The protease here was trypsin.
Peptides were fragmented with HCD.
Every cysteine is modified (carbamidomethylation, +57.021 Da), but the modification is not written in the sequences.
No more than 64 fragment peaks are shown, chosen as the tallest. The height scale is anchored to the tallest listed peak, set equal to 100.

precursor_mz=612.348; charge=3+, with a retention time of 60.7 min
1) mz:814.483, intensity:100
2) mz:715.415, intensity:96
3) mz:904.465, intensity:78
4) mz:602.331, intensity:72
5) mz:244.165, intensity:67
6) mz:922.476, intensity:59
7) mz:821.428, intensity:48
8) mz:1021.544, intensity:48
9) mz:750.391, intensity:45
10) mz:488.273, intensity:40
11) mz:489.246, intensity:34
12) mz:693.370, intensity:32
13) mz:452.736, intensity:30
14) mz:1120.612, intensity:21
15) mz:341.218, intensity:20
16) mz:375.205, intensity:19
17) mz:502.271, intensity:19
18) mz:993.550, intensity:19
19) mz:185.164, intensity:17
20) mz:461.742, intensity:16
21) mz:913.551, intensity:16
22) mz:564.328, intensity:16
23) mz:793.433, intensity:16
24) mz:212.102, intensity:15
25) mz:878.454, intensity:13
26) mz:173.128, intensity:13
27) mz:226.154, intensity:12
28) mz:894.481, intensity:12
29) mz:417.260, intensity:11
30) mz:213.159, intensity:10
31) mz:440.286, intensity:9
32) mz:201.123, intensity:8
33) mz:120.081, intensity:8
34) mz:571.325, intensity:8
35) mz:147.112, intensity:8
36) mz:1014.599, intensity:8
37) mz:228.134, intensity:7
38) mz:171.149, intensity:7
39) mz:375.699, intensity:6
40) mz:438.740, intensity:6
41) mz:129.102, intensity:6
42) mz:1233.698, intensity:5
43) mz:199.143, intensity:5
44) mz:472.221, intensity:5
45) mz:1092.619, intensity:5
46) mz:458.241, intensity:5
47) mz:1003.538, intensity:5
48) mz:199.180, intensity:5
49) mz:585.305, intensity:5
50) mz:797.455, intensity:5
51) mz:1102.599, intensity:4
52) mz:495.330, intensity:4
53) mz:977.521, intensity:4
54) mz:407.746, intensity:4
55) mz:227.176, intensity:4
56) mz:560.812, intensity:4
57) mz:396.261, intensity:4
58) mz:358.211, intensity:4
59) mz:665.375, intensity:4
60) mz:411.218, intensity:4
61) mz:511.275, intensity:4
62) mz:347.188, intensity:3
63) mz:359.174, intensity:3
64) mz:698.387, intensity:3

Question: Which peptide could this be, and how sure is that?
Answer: {"RLFFEGATVVILNMPK": "confident, 99%"}

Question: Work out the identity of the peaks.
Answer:
- 120.081: imm. F
- 129.102: y(1)-H2O
- 147.112: y(1)
- 171.149: VV-CO internal
- 173.128: TV-CO internal
- 185.164: VI-CO internal
- 199.143: VV internal
- 199.180: IL-CO internal
- 201.123: TV internal
- 213.159: VI internal
- 226.154: y(2)-H2O
- 227.176: IL internal
- 228.134: LN internal
- 244.165: y(2)
- 341.218: ILN internal
- 347.188: b(5)++
- 358.211: y(6)++
- 359.174: LNM internal
- 375.205: y(3)
- 375.699: b(6)++
- 407.746: y(7)++
- 411.218: b(7)++
- 417.260: b(3)
- 440.286: VILN internal
- 452.736: b(8)-H2O++
- 461.742: b(8)++
- 472.221: y(4)-NH3
- 489.246: y(4)
- 502.271: b(9)-H2O++
- 511.275: b(9)++
- 560.812: b(10)++
- 564.328: b(4)
- 585.305: y(5)-NH3
- 602.331: y(5)
- 665.375: b(12)-NH3++
- 693.370: b(5)
- 698.387: y(6)-NH3
- 715.415: y(6)
- 750.391: b(6)
- 793.433: a(7)
- 797.455: y(7)-NH3
- 814.483: y(7)
- 821.428: b(7)
- 894.481: a(8)
- 904.465: b(8)-H2O
- 913.551: y(8)
- 922.476: b(8)
- 993.550: a(9)
- 1003.538: b(9)-H2O
- 1014.599: y(9)
- 1021.544: b(9)
- 1092.619: a(10)
- 1102.599: b(10)-H2O
- 1120.612: b(10)
- 1233.698: b(11)

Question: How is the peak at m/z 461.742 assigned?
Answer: The peak at m/z 461.742 comes from b(8)++, that is, the first 8 residues (RLFFEGAT), charge 2+.

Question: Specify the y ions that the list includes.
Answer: y1, y2, y3, y4, y5, y6, y7, y8 and y9.